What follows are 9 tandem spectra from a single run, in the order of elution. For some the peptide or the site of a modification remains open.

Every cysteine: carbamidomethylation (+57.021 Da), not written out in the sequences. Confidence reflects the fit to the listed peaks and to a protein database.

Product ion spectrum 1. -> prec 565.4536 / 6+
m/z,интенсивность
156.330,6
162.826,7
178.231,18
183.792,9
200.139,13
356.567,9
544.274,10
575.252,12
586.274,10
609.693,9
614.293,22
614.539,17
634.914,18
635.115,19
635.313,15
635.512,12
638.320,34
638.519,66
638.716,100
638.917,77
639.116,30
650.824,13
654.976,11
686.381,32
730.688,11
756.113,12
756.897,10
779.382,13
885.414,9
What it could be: {"AKPAPRQGKPEEEAKPDEQGQDEGKPEKQGK as its M+1 isotope": "50%", "AKPAPRQ(+0.98)GKPEEEAKPDEQGQDEGKPEKQGK": "10%"}
Neutral mass: 3386.678 Da (M+1 peak)
Labelled peaks for the leading candidate: 200.139 = b2+, 650.824 = y12++, 686.381 = y6+, 779.382 = y14++, 885.414 = y16++

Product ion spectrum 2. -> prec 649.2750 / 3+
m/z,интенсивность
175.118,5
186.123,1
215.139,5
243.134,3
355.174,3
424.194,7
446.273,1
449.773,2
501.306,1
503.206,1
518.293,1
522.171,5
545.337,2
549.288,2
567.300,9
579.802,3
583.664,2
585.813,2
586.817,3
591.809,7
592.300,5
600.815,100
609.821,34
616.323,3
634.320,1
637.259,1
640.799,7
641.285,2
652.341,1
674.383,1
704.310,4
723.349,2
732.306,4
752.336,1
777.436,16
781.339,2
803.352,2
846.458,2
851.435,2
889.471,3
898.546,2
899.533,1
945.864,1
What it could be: {"LETS(+79.97)DGDEEGSAEVNKGK as its M+1 isotope": "80%", "LET(+79.97)SDGDEEGSAEVNKGK as its M+1 isotope": "5%"}
Neutral mass: 1944.803 Da (M+1 peak)
Labelled peaks for the leading candidate: 186.123 = y2-H2O+, 215.139 = a2+, 243.134 = b2+, 446.273 = y4+, 545.337 = y5+, 674.383 = y6+, 752.336 = y15-H3PO4++, 889.471 = y9+

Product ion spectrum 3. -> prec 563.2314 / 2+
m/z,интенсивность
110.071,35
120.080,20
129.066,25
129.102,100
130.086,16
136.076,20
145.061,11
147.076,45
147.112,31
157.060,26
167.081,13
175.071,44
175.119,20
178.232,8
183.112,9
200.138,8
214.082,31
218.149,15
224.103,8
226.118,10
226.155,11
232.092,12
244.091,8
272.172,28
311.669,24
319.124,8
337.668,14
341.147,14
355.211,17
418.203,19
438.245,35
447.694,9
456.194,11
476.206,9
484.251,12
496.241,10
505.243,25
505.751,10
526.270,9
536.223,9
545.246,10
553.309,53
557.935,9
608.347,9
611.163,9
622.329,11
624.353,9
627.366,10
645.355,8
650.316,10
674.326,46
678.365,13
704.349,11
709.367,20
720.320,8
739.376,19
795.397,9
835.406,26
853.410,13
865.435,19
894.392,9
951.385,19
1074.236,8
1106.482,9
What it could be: {"SSGSSS(+79.97)PTHAK": "98%"}
Theoretical neutral mass: 1124.4499 Da
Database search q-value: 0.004
Neutral mass: 1124.448 Da
Labelled peaks: 110.071 = imm. H, 129.102 = y1-H2O+, 130.086 = y1-NH3+, 145.061 = SG internal, 147.076 = a2+, 147.112 = y1+, 157.060 = b2-H2O+, 175.071 = b2+, 200.138 = y2-H2O+, 214.082 = b3-H2O+, 218.149 = y2+, 232.092 = b3+, 311.669 = y6-H3PO4++, 319.124 = b4+, 355.211 = y3+, 438.245 = y4-H2O+, 447.694 = y8++, 476.206 = y9++, 553.309 = y5+, 622.329 = y6-H3PO4+, 709.367 = y7-H3PO4+, 720.320 = y6+, 853.410 = y9-H3PO4+, 951.385 = y9+

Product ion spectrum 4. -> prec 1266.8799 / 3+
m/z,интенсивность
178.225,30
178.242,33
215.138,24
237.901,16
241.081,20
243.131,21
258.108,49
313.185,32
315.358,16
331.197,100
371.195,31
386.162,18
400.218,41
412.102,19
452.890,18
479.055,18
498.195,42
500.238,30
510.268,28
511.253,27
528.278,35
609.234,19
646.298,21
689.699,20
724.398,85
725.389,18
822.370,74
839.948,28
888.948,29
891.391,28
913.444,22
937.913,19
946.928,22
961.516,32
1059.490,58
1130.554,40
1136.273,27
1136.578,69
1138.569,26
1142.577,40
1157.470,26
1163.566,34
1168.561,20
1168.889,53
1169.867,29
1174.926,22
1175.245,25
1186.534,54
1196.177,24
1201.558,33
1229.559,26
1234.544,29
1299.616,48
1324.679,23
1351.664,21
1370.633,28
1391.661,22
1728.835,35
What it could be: {"LEQEQEGEKDIATEKPGS(+79.97)PVKST(+79.97)PAS(+79.97)PVQS(+79.97)PSK": "25%", "LEQEQEGEKDIATEKPGSPVKS(+79.97)T(+79.97)PAS(+79.97)PVQS(+79.97)PSK": "25%", "LEQEQEGEKDIATEKPGS(+79.97)PVKS(+79.97)TPAS(+79.97)PVQS(+79.97)PSK": "15%"}
Neutral mass: 3797.618 Da
Labelled peaks for the leading candidate: 215.138 = a2+, 243.131 = b2+, 258.108 = EQ internal, 313.185 = y3-H2O+, 331.197 = y3+, 371.195 = b3+, 400.218 = y4-H3PO4+, 498.195 = y4+, 500.238 = b4+, 528.278 = y5-H3PO4+, 609.234 = y5-NH3+, 646.298 = PGS(+79.97)PVK internal, 724.398 = y7-H3PO4+, 822.370 = y7+, 891.391 = y8-H3PO4+, 913.444 = b16++, 1059.490 = y10-H3PO4+, 1138.569 = b21-H3PO4++, 1157.470 = y10+, 1186.534 = b10+, 1299.616 = b11+, 1370.633 = b12+, 1728.835 = b15+

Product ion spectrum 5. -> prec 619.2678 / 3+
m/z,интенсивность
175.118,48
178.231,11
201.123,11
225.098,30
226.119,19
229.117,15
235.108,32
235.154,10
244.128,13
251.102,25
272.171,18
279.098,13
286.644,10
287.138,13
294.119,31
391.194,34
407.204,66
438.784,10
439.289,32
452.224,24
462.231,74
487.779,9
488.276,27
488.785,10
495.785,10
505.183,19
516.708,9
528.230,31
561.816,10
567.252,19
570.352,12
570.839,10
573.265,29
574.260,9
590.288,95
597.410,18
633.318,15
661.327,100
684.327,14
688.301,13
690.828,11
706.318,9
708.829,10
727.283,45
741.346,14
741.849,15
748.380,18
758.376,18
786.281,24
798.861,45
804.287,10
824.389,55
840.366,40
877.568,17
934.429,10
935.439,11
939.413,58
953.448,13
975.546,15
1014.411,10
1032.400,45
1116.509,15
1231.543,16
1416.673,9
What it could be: {"SHSLPN(+0.98)S(+79.97)LDYAQASER": "90%"}
Theoretical neutral mass: 1854.7785 Da
Neutral mass: 1854.782 Da
Labelled peaks: 175.118 = y1+, 201.123 = SL internal, 225.098 = b2+, 229.117 = LD internal, 235.108 = YA internal, 251.102 = DY-CO internal, 279.098 = DY internal, 286.644 = y5-H2O++, 287.138 = y2-NH3+, 294.119 = b3-H2O+, 391.194 = y3+, 407.204 = b4-H2O+, 462.231 = y4+, 516.708 = b9++, 573.265 = y5-NH3+, 590.288 = y5+, 661.327 = y6+, 706.318 = b7-H3PO4+, 786.281 = b7-H2O+, 804.287 = b7+, 824.389 = y7+, 934.429 = b9-H3PO4+, 935.439 = b9-H3PO4+ iso1, 939.413 = y8+, 1032.400 = b9+

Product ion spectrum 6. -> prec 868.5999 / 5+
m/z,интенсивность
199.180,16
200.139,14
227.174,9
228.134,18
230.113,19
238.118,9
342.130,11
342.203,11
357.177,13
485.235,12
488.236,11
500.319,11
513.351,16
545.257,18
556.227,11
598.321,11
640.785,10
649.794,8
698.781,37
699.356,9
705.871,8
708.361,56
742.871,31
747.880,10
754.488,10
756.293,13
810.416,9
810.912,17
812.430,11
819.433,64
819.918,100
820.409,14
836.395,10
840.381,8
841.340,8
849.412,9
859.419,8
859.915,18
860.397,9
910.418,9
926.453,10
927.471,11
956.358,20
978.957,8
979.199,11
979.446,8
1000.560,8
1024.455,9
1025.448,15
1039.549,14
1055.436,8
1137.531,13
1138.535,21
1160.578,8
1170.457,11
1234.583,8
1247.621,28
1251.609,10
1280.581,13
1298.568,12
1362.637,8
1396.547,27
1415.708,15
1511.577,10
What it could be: {"VTKPDLVHQEAVDKEESY(+79.97)ESSGEHESLTMESLKPDEGK as its M+1 isotope": "30%"}
Neutral mass: 4337.963 Da (M+1 peak)
Labelled peaks: 545.257 = y5+, 708.361 = b13-NH3++, 978.957 = y18-NH3++, 1000.560 = b9-H2O+, 1234.583 = y11+, 1415.708 = b13-NH3+

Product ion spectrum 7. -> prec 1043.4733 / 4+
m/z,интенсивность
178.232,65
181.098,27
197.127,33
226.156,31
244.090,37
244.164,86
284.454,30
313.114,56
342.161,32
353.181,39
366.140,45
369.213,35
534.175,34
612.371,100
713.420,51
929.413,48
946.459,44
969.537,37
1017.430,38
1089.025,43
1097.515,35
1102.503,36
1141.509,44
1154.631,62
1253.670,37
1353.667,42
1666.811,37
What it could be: {"ENSAAPS(+79.97)PGRPQSAS(+79.97)PAKEEQKS(+79.97)ETLVNAQQTPLGTPK": "10%", "ENS(+79.97)AAPS(+79.97)PGRPQSAS(+79.97)PAKEEQKSETLVNAQQTPLGTPK": "10%", "ENSAAPS(+79.97)PGRPQS(+79.97)AS(+79.97)PAKEEQKSETLVNAQQTPLGTPK": "10%"}
Neutral mass: 4169.864 Da
Labelled peaks for the leading candidate: 226.156 = y2-H2O+, 244.090 = b2+, 244.164 = y2+, 313.114 = b3-H2O+, 369.213 = TPLG internal, 612.371 = y6+, 713.420 = y7+, 969.537 = y9+, 1154.631 = y11+, 1253.670 = y12+

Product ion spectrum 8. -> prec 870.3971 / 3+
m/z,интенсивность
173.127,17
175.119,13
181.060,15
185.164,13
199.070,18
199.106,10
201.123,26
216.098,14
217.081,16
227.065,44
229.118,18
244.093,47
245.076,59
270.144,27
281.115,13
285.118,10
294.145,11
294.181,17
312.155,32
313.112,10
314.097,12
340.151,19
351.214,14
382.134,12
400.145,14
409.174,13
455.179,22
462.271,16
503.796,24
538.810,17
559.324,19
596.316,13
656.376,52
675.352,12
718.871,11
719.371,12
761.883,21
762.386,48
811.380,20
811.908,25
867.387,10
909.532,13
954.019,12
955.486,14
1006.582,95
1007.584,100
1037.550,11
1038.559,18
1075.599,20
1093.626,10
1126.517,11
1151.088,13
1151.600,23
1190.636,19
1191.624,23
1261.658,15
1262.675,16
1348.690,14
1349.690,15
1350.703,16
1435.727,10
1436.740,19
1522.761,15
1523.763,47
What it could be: {"EDIDQSSLVSSSADS(+79.97)PPRPPPAFK as its M+2 isotope": "75%"}
Neutral mass: 2608.169 Da (M+2 peak)
Labelled peaks: 217.081 = a2+, 227.065 = b2-H2O+, 245.076 = b2+, 294.181 = y2+, 340.151 = b3-H2O+, 351.214 = PPR internal, 455.179 = b4-H2O+, 462.271 = y4+, 503.796 = y9++, 559.324 = y5+, 656.376 = y6+, 761.883 = y15-H3PO4++, 762.386 = y15-H3PO4++ iso1, 909.532 = y8+, 1006.582 = y9+, 1007.584 = y9+ iso1, 1075.599 = y10-H3PO4+, 1190.636 = y11-H3PO4+, 1261.658 = y12-H3PO4+, 1348.690 = y13-H3PO4+, 1349.690 = y13-H3PO4+ iso1, 1350.703 = y13-H3PO4+ iso2, 1435.727 = y14-H3PO4+, 1436.740 = y14-H3PO4+ iso1, 1522.761 = y15-H3PO4+, 1523.763 = y15-H3PO4+ iso1

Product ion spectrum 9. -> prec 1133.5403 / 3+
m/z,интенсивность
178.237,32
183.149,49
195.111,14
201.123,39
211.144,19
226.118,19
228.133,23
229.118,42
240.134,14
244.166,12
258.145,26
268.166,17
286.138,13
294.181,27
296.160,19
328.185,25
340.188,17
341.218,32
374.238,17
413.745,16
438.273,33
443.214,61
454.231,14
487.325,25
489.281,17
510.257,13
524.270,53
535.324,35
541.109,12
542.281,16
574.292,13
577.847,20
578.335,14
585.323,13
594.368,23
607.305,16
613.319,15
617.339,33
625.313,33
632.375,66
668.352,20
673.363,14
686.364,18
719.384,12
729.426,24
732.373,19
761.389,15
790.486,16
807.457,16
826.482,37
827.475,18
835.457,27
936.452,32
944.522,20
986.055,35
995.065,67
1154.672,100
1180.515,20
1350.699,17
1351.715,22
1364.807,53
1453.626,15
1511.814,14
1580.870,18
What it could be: {"VMTTLS(+79.97)VLLGVDLGSMDEEEEAATPPPPPPPK as its M+1 isotope": "40%", "VMTT(+79.97)LSVLLGVDLGSMDEEEEAATPPPPPPPK as its M+1 isotope": "20%", "VMT(+79.97)TLSVLLGVDLGSMDEEEEAATPPPPPPPK as its M+1 isotope": "15%", "VMTTLSVLLGVDLGSMDEEEEAAT(+79.97)PPPPPPPK as its M+1 isotope": "10%"}
Neutral mass: 3397.599 Da (M+1 peak)
Labelled peaks for the leading candidate: 244.166 = y2+, 268.166 = y5++, 341.218 = y3+, 413.745 = y8++, 438.273 = y4+, 535.324 = y5+, 632.375 = y6+, 729.426 = y7+, 826.482 = y8+, 827.475 = b8-H3PO4+

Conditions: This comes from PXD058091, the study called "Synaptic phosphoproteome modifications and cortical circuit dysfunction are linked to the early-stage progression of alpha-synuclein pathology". organism=Mus musculus. Conditions of this sample: strain: C57; material: sensorimotor cortex homogenate; treatment: alpha-synuclein preformed fibrils; time: 3 months post-injection; extract: phosphopeptide enrichment (PolyMAC). Enzyme: trypsin. Spectra were acquired by HCD fragmentation; the instrument was Orbitrap Fusion Lumos.